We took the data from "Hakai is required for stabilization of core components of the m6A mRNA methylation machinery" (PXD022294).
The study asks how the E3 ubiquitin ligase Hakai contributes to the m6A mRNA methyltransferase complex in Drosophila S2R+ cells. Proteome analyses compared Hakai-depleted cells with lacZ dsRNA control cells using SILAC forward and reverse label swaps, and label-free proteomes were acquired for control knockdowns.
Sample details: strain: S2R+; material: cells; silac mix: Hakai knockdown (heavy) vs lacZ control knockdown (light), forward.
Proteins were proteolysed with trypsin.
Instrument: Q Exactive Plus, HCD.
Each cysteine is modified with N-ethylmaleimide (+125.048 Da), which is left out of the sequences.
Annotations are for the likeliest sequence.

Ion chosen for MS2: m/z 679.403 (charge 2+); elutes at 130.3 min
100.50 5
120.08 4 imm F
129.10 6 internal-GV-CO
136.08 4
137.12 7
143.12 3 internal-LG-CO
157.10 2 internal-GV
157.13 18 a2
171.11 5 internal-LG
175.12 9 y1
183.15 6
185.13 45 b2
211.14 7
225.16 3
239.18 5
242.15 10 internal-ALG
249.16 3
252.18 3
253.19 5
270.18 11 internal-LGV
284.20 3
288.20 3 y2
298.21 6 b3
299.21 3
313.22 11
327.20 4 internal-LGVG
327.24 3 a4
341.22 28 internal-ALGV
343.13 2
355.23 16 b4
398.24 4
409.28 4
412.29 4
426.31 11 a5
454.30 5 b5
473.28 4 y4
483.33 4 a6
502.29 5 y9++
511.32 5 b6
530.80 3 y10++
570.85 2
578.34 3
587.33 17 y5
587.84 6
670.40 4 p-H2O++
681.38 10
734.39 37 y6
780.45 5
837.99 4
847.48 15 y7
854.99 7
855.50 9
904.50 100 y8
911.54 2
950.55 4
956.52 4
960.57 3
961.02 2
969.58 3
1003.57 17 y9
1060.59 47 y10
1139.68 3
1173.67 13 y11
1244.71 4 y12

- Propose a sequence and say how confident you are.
  IALGVGLFNNAIR (confidence 99%)

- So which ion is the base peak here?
  The ion y8 gives the peak at m/z 904.50; it corresponds to the last 8 residues (GLFNNAIR), charge 1+.

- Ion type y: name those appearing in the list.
  y1, y2, y4, y5, y6, y7, y8, y9, y10, y11 and y12.

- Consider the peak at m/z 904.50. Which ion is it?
  You are looking at y8 at m/z 904.50, which corresponds to the last 8 residues (GLFNNAIR), charge 1+.